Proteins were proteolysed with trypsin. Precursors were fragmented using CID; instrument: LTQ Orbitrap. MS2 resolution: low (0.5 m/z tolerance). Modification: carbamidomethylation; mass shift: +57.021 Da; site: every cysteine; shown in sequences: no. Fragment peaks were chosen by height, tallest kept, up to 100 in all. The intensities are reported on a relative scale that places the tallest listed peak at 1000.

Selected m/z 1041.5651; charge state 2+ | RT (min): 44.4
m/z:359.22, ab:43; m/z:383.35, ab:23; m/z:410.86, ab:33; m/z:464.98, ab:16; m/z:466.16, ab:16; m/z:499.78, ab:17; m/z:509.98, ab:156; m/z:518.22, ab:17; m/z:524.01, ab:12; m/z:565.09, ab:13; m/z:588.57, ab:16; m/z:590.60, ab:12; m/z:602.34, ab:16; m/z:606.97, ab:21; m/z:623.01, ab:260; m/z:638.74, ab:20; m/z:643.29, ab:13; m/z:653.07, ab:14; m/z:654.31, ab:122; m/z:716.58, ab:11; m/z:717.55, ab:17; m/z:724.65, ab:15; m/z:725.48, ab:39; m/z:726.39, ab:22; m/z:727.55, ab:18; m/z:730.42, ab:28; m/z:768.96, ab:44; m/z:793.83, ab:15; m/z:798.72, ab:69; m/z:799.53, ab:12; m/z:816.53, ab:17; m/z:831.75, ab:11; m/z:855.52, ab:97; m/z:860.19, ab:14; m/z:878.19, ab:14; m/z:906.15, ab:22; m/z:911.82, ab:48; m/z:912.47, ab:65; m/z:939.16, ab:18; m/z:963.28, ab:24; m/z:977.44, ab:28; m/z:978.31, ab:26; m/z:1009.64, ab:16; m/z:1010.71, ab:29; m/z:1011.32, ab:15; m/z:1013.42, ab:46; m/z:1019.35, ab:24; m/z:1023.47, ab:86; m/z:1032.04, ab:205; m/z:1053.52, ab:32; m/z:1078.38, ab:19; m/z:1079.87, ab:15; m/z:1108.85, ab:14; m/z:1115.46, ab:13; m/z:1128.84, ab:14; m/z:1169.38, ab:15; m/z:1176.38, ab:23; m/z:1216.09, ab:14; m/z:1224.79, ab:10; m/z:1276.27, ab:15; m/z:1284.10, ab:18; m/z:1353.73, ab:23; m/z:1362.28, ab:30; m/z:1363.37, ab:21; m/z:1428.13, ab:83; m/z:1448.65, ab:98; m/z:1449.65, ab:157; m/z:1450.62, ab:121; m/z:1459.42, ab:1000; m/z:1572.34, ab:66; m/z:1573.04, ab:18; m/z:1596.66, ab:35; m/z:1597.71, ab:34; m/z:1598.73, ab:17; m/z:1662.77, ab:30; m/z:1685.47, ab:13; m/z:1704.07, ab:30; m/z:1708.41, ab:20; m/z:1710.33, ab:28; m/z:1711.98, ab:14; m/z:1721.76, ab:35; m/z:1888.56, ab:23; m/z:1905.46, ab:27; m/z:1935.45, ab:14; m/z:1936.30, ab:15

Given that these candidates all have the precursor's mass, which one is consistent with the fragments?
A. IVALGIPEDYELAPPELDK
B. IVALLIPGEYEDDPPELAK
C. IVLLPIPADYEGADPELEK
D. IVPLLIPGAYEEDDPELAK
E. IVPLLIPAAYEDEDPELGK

Selected: B, IVALLIPGEYEDDPPELAK. b and y ions with a match: 5 for A, 15 for B, 5 for C, 2 for D and 2 for E.

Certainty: almost certain, 99%
Fragment ions:
1459.42,y13
623.01,b6
509.98,b5
654.31,y6
1572.34,y14
768.96,y7
1362.28,y12
1176.38,y10
906.15,b9
1363.37,y12 M+1